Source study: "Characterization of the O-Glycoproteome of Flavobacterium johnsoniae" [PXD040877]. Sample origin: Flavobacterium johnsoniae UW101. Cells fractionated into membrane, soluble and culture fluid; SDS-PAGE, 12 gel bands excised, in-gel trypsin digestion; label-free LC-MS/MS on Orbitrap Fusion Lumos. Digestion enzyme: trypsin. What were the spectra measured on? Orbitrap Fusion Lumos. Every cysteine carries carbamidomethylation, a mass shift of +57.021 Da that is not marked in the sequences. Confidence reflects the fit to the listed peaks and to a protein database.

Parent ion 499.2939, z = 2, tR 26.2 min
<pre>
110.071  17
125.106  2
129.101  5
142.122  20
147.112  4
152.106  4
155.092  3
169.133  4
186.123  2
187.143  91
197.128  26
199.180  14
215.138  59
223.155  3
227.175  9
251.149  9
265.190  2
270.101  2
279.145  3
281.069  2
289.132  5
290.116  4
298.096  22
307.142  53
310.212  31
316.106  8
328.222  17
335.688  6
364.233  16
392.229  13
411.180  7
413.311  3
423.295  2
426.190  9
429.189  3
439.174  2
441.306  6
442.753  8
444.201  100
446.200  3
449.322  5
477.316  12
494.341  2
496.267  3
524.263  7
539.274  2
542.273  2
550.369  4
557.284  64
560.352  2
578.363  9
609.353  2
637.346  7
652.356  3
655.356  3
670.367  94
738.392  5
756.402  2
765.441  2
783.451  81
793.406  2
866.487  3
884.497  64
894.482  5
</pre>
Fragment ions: immonium H = 110.071, y1-H2O+ = 129.101, y1+ = 147.112, a2+ = 187.143, b2-H2O+ = 197.128, int. IL-CO = 199.180, b2+ = 215.138, int. IH-CO = 223.155, int. IL = 227.175, int. IH = 251.149, int. HC-CO = 270.101, y4++ = 279.145, y2-H2O+ = 289.132, y2-NH3+ = 290.116, int. HC = 298.096, y2+ = 307.142, b3-H2O+ = 310.212, b3+ = 328.222, y5++ = 335.688, int. LIH = 364.233, y6++ = 392.229, int. IHC = 411.180, a4+ = 413.311, b4-H2O+ = 423.295, y3-H2O+ = 426.190, b4+ = 441.306, y7++ = 442.753, y3+ = 444.201, int. ILIH = 477.316, int. LIHC = 524.263, y4-H2O+ = 539.274, y4+ = 557.284, y5+ = 670.367, y6+ = 783.451, y7-H2O+ = 866.487, y7+ = 884.497
Peptide call: ITILIHCK (very high)
Modified residues: only the fixed ones | From protein: Formyltetrahydrofolate deformylase (purU, A5FHG8) | Residues: 4-11 | Precursor neutral mass: 996.573 Da | Order not fixed by the main ion series: none